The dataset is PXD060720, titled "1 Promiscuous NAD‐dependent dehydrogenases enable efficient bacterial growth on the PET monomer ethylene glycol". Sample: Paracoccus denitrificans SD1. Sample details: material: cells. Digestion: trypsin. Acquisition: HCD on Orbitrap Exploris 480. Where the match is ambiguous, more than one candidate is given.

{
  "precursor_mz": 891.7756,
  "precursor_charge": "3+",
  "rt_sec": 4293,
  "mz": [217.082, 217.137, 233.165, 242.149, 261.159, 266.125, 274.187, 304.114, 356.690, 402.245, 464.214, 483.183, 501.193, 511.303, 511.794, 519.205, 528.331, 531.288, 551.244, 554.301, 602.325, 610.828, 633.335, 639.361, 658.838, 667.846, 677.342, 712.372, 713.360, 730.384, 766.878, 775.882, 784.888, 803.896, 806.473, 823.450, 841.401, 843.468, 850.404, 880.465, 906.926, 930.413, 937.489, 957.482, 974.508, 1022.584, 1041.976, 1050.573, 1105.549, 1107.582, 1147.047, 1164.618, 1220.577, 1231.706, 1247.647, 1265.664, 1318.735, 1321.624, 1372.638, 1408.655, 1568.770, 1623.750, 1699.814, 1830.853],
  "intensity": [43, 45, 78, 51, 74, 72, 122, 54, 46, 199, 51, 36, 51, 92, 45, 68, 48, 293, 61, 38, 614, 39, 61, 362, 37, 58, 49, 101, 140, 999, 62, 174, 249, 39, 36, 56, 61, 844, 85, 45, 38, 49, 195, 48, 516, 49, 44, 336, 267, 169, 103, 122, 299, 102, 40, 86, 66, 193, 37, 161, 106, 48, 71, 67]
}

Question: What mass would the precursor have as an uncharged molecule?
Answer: It is 2672.305 Da, since (m/z − 1.00728) × 3 gives that value.

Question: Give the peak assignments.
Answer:
- int TD, 217.082
- a_2, 233.165
- int IQ, 242.149
- b_2, 261.159
- int HQ, 266.125
- y_2, 274.187
- int STD, 304.114
- y_6-H2O++, 356.690
- y_3, 402.245
- b_4, 511.303
- y_4, 531.288
- b_11++, 554.301
- y_5, 602.325
- b_13++, 633.335
- b_5, 639.361
- b_14-H2O++, 667.846
- y_6-H2O, 712.372
- y_6-NH3, 713.360
- y_6, 730.384
- b_16-H2O++, 775.882
- b_16++, 784.888
- b_7, 823.450
- b_17-H2O++, 841.401
- y_7, 843.468
- b_17++, 850.404
- b_8, 880.465
- b_18-H2O++, 906.926
- b_9, 937.489
- y_8-NH3, 957.482
- y_8, 974.508
- a_10, 1022.584
- b_10, 1050.573
- y_9, 1105.549
- b_12, 1164.618
- y_10, 1220.577
- b_13-H2O, 1247.647
- b_13, 1265.664
- y_11, 1321.624
- y_12, 1408.655
- b_16, 1568.770
- y_15, 1623.750
- b_17, 1699.814
- b_18, 1830.853

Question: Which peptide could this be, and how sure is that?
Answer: FLIHQPSGGIGGTSTDMMIQAEQVR 0.99